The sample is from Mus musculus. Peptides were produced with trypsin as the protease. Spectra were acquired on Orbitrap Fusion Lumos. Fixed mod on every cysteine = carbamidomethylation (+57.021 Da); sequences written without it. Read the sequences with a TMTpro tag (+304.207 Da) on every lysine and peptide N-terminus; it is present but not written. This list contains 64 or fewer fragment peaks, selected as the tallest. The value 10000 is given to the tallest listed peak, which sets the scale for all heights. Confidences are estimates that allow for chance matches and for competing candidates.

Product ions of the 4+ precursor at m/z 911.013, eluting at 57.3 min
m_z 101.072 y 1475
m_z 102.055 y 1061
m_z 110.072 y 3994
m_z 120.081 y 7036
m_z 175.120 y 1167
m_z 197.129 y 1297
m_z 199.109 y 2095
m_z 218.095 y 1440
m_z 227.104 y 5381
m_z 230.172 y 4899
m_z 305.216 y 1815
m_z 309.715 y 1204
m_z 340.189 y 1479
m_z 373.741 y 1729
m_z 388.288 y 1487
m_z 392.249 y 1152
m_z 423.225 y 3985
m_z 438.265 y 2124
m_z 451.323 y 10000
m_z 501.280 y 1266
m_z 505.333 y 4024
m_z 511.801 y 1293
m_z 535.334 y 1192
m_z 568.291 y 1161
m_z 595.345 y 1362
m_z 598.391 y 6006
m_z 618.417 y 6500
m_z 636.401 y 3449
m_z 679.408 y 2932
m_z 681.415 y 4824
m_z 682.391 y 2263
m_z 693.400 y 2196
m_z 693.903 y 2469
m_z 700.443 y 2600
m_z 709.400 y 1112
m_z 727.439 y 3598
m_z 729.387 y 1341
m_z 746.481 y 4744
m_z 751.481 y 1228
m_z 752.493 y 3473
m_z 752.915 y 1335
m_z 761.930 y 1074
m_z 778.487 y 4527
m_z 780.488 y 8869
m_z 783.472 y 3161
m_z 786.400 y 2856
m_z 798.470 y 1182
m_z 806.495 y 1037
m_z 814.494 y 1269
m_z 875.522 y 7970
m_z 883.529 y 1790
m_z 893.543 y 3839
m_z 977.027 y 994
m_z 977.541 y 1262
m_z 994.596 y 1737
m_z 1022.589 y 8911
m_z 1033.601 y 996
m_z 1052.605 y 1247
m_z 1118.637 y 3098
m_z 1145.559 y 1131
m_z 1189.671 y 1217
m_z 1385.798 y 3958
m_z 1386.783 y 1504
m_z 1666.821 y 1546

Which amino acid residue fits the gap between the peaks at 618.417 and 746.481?
Gap: 128.064 | Match: glutamine (Q) | Residue mass: 128.059

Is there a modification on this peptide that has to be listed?
No, there is none to report.

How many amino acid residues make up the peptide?
It has 27 residues.

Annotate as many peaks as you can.
- y1, 451.32
- y3, 636.40
- y4, 783.47
- y7, 1118.64
- y8, 1189.67
- y8^2, 595.35
- y10, 1385.80
- y10^2, 693.40
- y11^2, 761.93
- y15^2, 977.03
- b1, 392.25
- b2, 505.33
- b3, 618.42
- b4, 746.48
- b5, 875.52
- b6, 1022.59
- a6, 994.60
- internal PV, 197.13
- internal PT, 199.11
- internal PE, 227.10
- internal PEI, 340.19
- Imm-Q, 101.07
- Imm-E, 102.06
- Imm-H, 110.07
- Imm-F, 120.08
- tag ion, 305.22
- y10^2+i, 693.90

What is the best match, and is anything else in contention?
#1 SIIQEFPEITILTTEVHPVAPTHFGQK - 99%

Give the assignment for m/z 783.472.
The identity of the m/z 783.472 peak is y4: the last 4 residues (FGQK), charge 1+.

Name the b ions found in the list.
b1, b2, b3, b4, b5 and b6.

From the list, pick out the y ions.
y1, y3, y4, y7, y8, y10, y11 and y15.